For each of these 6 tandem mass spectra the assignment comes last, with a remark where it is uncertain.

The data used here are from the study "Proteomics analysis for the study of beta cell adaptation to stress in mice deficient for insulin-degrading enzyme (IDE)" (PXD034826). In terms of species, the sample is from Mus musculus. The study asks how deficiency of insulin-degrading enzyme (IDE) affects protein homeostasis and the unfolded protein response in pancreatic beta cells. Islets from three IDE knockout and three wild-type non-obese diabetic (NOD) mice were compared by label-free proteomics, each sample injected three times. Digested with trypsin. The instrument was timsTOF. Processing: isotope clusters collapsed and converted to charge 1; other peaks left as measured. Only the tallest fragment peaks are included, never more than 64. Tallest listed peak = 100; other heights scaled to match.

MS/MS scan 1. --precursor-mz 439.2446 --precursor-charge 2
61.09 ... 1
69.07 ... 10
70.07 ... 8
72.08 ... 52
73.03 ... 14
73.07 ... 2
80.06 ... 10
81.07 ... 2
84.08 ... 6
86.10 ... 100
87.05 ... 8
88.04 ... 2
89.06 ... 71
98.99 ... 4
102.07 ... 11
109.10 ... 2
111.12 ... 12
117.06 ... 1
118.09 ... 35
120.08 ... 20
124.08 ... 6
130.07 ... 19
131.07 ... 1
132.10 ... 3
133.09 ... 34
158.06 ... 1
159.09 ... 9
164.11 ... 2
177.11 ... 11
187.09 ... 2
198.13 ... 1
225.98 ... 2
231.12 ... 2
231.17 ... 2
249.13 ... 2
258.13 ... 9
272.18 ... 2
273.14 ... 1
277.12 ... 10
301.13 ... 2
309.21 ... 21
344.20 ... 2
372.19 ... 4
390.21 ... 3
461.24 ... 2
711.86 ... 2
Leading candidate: EFIAWLV
Confidence: 0.35
Also possible: something else - 0.65
Fragment assignments: 72.08 -> V immonium | 86.10 -> L/I immonium | 118.09 -> y1 | 120.08 -> F immonium | 159.09 -> W immonium | 231.17 -> y2 | 249.13 -> a2 | 258.13 -> internal AW | 277.12 -> b2 | 372.19 -> b3-18 | 390.21 -> b3 | 461.24 -> b4

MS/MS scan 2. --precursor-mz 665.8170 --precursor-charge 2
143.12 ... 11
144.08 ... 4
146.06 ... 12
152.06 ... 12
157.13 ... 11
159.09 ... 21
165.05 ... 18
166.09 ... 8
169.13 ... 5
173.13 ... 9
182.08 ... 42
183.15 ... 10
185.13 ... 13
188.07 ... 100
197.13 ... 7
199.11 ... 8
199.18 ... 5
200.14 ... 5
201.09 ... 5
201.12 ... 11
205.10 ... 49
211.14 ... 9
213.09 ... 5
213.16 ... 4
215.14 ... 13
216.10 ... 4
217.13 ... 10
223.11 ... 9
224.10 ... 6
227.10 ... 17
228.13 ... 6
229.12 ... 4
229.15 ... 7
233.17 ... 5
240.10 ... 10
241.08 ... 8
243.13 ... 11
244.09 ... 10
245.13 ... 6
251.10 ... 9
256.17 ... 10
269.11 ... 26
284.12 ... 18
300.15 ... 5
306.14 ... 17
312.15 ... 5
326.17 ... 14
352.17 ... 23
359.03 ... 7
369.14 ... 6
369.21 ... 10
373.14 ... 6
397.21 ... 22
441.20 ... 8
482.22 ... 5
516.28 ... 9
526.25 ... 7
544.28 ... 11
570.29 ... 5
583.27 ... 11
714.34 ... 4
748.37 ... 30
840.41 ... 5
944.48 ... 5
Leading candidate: GGEEPLPEGLFW
Confidence: 0.75
Also possible: something else - 0.25
Fragment assignments: 159.09 -> W immonium | 205.10 -> y1 | 216.10 -> a3 | 244.09 -> b3 | 352.17 -> y2 | 373.14 -> b4 | 583.27 -> b6 | 748.37 -> y6

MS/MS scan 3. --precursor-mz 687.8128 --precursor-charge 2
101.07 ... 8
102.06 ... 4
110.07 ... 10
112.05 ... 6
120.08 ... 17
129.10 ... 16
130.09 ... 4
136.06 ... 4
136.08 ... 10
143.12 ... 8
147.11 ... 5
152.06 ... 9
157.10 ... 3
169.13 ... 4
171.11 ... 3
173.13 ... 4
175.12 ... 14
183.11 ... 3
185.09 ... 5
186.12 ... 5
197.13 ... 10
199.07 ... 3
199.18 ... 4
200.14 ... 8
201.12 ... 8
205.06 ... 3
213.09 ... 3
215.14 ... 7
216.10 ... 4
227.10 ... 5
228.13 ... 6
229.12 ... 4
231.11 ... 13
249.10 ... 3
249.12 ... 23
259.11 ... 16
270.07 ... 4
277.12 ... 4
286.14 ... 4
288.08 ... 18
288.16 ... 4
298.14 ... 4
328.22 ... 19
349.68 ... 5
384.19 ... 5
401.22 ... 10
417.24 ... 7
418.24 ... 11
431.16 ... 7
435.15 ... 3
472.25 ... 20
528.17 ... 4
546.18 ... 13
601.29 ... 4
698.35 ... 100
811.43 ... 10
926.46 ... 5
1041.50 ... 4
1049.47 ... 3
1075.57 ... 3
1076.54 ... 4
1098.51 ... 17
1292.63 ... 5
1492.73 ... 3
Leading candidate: EFGDDIPEAPER
Confidence: 0.99
Molecular formula: C59H87N15O23 | Monoisotopic mass: 1373.6099 Da | Bonds covered: 9 of 11 | Order not shown by the fragments: E1-F2, P10-E11
Fragment assignments: 102.06 -> a1 | 120.08 -> F immonium | 175.12 -> y1 | 201.12 -> internal DI-28 | 227.10 -> internal PE | 229.12 -> internal DI | 249.12 -> a2 | 259.11 -> b2-18 | 277.12 -> b2 | 288.08 -> internal GDD | 298.14 -> internal PEA | 349.68 -> y6^2 | 384.19 -> y3-17 | 401.22 -> y3 | 431.16 -> b4-18 | 435.15 -> internal FGDD | 472.25 -> y4 | 546.18 -> b5-18 | 601.29 -> y5 | 698.35 -> y6 | 811.43 -> y7 | 926.46 -> y8 | 1041.50 -> y9 | 1098.51 -> y10

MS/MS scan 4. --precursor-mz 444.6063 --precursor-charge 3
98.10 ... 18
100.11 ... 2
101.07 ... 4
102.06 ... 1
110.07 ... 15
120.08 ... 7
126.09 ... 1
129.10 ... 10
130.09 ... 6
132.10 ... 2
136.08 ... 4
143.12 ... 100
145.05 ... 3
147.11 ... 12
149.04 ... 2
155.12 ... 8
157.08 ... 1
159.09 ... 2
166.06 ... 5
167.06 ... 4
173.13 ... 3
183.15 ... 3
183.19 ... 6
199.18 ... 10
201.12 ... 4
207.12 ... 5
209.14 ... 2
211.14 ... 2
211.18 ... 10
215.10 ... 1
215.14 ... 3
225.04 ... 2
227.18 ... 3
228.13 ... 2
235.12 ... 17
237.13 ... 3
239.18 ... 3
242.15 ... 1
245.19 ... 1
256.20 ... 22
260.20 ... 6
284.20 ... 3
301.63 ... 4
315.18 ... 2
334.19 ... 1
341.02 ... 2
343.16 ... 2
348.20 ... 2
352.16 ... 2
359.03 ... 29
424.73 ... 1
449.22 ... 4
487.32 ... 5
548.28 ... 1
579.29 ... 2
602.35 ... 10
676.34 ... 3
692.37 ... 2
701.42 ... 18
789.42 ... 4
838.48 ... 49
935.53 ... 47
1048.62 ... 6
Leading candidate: [+57.0215]-LILPHVDVQLK
Confidence: 0.70
Also possible: something else - 0.30
Fragment assignments: 101.07 -> Q immonium | 110.07 -> H immonium | 129.10 -> y1-18 | 130.09 -> y1-17 | 143.12 -> a1 | 147.11 -> y1 | 183.15 -> internal LP-28 | 199.18 -> internal IL-28 | 207.12 -> internal PH-28 | 209.14 -> internal HV-28 | 211.14 -> internal LP | 215.10 -> internal VD | 227.18 -> internal IL | 228.13 -> internal VQ | 235.12 -> internal PH | 237.13 -> internal HV | 242.15 -> internal QL | 256.20 -> a2 | 260.20 -> y2 | 284.20 -> b2 | 334.19 -> internal PHV | 343.16 -> internal DVQ | 348.20 -> internal LPH | 352.16 -> internal HVD | 449.22 -> internal PHVD | 487.32 -> y4 | 548.28 -> internal PHVDV | 602.35 -> y5 | 676.34 -> internal PHVDVQ | 701.42 -> y6 | 838.48 -> y7 | 935.53 -> y8 | 1048.62 -> y9

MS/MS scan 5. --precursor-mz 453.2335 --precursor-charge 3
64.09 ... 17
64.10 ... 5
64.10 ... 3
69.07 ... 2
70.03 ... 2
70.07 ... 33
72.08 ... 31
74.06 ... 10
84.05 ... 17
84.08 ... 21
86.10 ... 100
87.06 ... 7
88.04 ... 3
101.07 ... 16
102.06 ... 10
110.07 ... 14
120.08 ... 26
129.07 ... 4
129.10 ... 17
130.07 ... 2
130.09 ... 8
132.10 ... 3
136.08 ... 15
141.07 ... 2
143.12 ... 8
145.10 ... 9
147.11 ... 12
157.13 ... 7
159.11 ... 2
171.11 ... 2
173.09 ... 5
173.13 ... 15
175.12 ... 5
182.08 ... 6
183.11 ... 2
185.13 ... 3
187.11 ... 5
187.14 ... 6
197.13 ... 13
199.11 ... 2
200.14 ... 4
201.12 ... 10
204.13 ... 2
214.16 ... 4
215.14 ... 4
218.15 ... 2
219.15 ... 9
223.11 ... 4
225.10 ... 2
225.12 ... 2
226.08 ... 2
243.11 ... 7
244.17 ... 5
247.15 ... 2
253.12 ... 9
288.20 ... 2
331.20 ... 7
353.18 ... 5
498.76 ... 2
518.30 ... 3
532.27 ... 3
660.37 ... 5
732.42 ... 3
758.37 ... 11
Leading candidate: EIQNLPENSPSK at M+2
Confidence: 0.35
Also possible: something else - 0.65
Fragment assignments: 70.07 -> P immonium | 74.06 -> y1^2 | 84.05 -> E-18 immonium | 84.08 -> K-17 immonium | 86.10 -> L/I immonium | 87.06 -> N immonium | 101.07 -> Q immonium | 102.06 -> a1 | 129.10 -> y1-18 | 130.09 -> y1-17 | 147.11 -> y1 | 215.14 -> a2 | 225.12 -> b2-18 | 331.20 -> y3 | 353.18 -> b3-18 | 532.27 -> y5 | 758.37 -> y7

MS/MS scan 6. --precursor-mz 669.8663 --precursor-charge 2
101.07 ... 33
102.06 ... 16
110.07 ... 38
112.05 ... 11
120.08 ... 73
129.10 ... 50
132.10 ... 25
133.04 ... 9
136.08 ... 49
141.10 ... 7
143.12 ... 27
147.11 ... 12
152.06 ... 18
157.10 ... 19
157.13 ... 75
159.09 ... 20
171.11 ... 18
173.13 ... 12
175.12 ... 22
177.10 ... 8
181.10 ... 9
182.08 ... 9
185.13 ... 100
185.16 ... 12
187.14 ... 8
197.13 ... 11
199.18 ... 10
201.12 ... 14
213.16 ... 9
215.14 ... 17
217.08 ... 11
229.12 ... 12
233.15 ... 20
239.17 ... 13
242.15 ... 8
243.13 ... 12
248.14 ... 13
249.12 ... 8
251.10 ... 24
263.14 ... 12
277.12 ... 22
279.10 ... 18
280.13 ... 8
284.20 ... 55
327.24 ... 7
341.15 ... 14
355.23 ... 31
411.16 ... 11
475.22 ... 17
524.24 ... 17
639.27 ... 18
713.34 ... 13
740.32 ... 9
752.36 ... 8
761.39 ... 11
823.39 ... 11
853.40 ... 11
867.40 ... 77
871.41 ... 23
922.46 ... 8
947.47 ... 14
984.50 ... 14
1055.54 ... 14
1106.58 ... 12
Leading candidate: ALVAIGTHDLDTL
Confidence: 0.99
Molecular formula: C59H99N15O20 | Monoisotopic mass: 1337.7191 Da | Bonds covered: 7 of 12 | Order not shown by the fragments: A1-L2, G6-T7, H8-D11
Fragment assignments: 110.07 -> H immonium | 132.10 -> y1 | 157.13 -> a2 | 185.13 -> b2 | 215.14 -> y2-18 | 233.15 -> y2 | 242.15 -> internal AIG | 284.20 -> b3 | 327.24 -> a4 | 355.23 -> b4 | 411.16 -> internal GTHD | 713.34 -> y6 | 853.40 -> y8-18 | 871.41 -> y8 | 984.50 -> y9 | 1055.54 -> y10 | 1106.58 -> b11